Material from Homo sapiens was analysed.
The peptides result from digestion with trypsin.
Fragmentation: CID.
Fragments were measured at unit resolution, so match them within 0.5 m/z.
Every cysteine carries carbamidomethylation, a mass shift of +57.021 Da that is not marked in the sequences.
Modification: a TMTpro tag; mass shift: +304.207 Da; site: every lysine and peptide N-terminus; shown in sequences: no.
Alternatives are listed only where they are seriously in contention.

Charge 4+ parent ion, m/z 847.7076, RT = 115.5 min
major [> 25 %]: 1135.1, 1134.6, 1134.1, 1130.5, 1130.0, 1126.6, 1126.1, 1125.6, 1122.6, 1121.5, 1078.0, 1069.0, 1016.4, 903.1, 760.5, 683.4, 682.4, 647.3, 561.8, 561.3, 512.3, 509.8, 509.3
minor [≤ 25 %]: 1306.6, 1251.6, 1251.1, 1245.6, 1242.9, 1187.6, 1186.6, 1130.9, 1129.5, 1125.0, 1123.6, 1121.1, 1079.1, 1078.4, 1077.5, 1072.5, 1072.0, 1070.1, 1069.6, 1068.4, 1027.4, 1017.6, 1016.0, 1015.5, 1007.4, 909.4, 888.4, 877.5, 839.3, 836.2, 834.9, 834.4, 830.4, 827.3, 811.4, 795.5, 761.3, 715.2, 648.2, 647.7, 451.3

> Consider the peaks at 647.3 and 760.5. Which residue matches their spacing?
The gap amounts to 113.2; the matching residue is leucine or isoleucine (L/I) at residue mass 113.1.

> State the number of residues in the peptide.
Residues: 27.

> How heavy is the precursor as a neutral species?
3386.801 Da; that is (m/z − 1.00728) times 4.

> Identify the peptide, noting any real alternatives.
LTQLQELDLSNNHLETLPDNLGLSHLR [99%]

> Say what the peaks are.
512.3	y(4)
561.3	y(10)²⁺
647.3	b(3)
682.4	y(6)
683.4	y(6) M+1
760.5	b(4)
761.3	b(4) M+1
795.5	y(7)
888.4	b(5)
909.4	y(8)
1015.5	y(18)²⁺
1072.0	y(19)²⁺ or b(26)³⁺
1078.0	b(16)²⁺
1121.5	y(10)
1122.6	y(10) M+1
1125.0	b(17)-H2O²⁺
1130.0	y(20)²⁺
1130.5	b(7)
1134.6	b(17)²⁺
1186.6	y(21)²⁺
1245.6	b(8)
1251.1	y(22)²⁺

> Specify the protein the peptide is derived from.
Leucine-rich repeat and WD repeat-containing protein 1 (LRWD1, Q9UFC0), residues 46 to 72.

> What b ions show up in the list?
b3, b4, b5, b7, b8, b16 and b17.

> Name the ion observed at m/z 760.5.
The ion observed at m/z 760.5 is b(4). It represents the first 4 residues (LTQL), charge 1+.